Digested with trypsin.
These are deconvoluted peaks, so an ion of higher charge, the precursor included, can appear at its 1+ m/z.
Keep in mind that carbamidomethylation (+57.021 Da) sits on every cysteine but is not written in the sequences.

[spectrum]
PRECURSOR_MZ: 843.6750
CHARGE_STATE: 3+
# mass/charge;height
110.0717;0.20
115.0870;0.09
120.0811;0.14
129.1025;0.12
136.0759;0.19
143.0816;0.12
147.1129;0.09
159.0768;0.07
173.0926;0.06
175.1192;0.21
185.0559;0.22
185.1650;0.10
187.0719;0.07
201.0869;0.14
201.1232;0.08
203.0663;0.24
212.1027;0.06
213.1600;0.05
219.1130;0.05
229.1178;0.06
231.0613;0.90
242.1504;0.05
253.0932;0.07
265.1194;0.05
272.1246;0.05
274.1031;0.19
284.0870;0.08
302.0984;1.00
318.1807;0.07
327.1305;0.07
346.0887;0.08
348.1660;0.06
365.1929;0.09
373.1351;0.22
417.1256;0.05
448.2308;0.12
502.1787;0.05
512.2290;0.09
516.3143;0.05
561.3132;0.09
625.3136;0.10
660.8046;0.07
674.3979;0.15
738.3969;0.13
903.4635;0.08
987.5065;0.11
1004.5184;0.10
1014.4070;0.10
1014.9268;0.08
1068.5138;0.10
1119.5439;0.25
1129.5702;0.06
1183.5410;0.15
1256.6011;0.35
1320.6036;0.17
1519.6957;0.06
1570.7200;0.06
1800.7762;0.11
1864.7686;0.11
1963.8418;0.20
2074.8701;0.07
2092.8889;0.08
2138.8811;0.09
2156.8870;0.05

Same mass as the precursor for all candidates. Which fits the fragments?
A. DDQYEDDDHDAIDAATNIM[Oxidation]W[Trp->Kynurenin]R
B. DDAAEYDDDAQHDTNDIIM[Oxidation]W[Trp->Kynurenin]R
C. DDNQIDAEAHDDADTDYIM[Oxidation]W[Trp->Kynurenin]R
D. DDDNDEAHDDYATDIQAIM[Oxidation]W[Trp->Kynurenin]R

Pick B, DDAAEYDDDAQHDTNDIIM[Oxidation]W[Trp->Kynurenin]R.

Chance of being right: 90%
Peak identities: y1 at 175.1192, y2 at 365.1929, y3 at 512.2290, y4 at 625.3136, y5 at 738.3969, y8 at 1068.5138, y9 at 1183.5410, y10 at 1320.6036, y10(2+) at 660.8046, y12 at 1519.6957, y15 at 1864.7686, y17 at 2156.8870, b2 at 231.0613, b3 at 302.0984, b4 at 373.1351, b5 at 502.1787, y2-NH3 at 348.1660, y3-CH4SO at 448.2308, y4-CH4SO at 561.3132, y5-CH4SO at 674.3979, y7-CH4SO at 903.4635, y8-CH4SO at 1004.5184, y9-CH4SO at 1119.5439, y10-CH4SO at 1256.6011, y13-CH4SO at 1570.7200, y15-CH4SO at 1800.7762, y16-CH4SO at 1963.8418, y17-CH4SO at 2092.8889, y17-H2O at 2138.8811, b3-H2O at 284.0870, a2 at 203.0663, a3 at 274.1031, internal-AA-CO at 115.0870, internal-AA at 143.0816, internal-DA-CO at 159.0768, internal-AE-CO at 173.0926, internal-DA at 187.0719, internal-AE at 201.0869, internal-DI-CO at 201.1232, internal-DI at 229.1178, internal-HD at 253.0932, internal-AAE at 272.1246, internal-DDD at 346.0887, internal-DDDA at 417.1256, H immonium at 110.0717, Y immonium at 136.0759